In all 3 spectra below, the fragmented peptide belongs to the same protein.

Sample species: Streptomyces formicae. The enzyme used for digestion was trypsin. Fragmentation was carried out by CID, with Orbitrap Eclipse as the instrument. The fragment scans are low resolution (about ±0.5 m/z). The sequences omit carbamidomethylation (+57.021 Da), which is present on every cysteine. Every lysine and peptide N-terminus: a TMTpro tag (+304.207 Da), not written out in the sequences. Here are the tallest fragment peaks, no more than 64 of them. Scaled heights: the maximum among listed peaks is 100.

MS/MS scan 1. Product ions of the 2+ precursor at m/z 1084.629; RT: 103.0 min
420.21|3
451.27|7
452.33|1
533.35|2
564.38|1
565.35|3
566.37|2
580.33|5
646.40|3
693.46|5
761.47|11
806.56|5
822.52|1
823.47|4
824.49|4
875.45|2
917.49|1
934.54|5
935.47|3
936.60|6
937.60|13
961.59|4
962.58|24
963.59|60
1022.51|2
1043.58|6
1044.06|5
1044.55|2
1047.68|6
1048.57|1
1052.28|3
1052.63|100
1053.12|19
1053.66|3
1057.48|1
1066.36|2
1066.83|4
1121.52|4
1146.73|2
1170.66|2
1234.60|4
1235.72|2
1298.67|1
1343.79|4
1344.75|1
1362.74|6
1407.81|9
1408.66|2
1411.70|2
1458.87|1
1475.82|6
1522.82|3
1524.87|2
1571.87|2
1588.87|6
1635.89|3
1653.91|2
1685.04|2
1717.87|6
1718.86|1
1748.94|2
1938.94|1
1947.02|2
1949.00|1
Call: DILDNM[+15.9949]VLQLLEK
Certainty: confident
Annotated peaks: b1 420.21 | y1 451.27 | y1 isotope 452.33 | b2 533.35 | y2 580.33 | b3 646.40 | y3 693.46 | b4 761.47 | y4 806.56 | b5 875.45 | y5 934.54 | y5 isotope 935.47 | b6 1022.51 | y6 1047.68 | y6 isotope 1048.57 | b7 1121.52 | b8 1234.60 | b8 isotope 1235.72 | b9 1362.74 | y9 1407.81 | y9 isotope 1408.66 | b10 1475.82 | y10 1522.82 | b11-NH3 1571.87 | b11 1588.87 | y11 1635.89 | b12 1717.87 | b12 isotope 1718.86

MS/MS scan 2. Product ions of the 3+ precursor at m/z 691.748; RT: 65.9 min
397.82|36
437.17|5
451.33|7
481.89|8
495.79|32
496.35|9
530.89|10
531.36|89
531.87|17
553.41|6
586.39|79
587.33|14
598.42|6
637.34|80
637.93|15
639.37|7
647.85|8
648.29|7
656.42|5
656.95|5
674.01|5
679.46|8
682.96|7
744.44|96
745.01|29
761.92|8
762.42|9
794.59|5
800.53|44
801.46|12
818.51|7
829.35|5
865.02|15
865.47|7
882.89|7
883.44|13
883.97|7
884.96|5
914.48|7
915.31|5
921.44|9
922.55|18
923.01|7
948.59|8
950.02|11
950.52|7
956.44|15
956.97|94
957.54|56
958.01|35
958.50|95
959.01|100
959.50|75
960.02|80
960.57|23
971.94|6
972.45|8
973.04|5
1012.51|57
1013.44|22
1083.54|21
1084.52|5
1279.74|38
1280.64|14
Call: GKPVAPDVDLGAVAR
Certainty: confident
Annotated peaks: b2 2+ 397.82 | b4 2+ 495.79 | b5 2+ 531.36 | y6 586.39 | y6 isotope 587.33 | b7 2+ 637.34 | b9 2+ 744.44 | b2 794.59 | y8 800.53 | y8 isotope 801.46 | b12 2+ 865.02 | b13 2+ 914.48 | b14 2+ 950.02 | y10 1012.51 | y10 isotope 1013.44 | y11 1083.54 | y11 isotope 1084.52 | y13 1279.74 | y13 isotope 1280.64

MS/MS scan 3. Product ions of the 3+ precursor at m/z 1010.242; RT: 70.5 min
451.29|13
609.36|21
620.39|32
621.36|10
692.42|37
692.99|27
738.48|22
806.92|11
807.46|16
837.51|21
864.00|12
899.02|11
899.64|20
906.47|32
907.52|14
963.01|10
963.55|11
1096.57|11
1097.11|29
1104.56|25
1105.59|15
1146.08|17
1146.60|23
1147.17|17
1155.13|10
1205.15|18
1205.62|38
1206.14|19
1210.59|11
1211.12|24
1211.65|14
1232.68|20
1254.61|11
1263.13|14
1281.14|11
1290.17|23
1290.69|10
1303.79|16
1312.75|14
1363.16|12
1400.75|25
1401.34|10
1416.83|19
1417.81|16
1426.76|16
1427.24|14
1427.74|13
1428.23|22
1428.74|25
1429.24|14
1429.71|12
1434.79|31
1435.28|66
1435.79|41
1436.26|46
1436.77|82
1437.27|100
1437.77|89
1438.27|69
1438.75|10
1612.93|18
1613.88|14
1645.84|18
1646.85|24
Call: TVDTGQVVQAINDNKVESAK
Certainty: confident
Annotated peaks: y1 451.29 | y3 609.36 | b3 620.39 | b3 isotope 621.36 | y7 2+ 692.42 | y4 738.48 | y9 2+ 806.92 | y5 837.51 | y10 2+ 864.00 | y11 2+ 899.02 | b6 906.47 | b6 isotope 907.52 | y12 2+ 963.55 | b15 2+ 1096.57 | b8 1104.56 | b8 isotope 1105.59 | y16 2+ 1155.13 | y17 2+ 1205.62 | b17 2+ 1210.59 | b9 1232.68 | y18 2+ 1263.13 | b19 2+ 1290.17 | b10 1303.79 | b11 1416.83 | b11 isotope 1417.81 | y9 1612.93 | y9 isotope 1613.88 | b13 1645.84

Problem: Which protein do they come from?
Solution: ATP-dependent zinc metalloprotease FtsH (ftsH, A0A291QCN8).

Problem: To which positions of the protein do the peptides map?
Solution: TVDTGQVVQAINDNKVESAK (25-44), GKPVAPDVDLGAVAR (345-359), DILDNMVLQLLEK (575-587).

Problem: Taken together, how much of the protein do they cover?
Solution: They cover 7% of the protein, 48 of its 663 residues.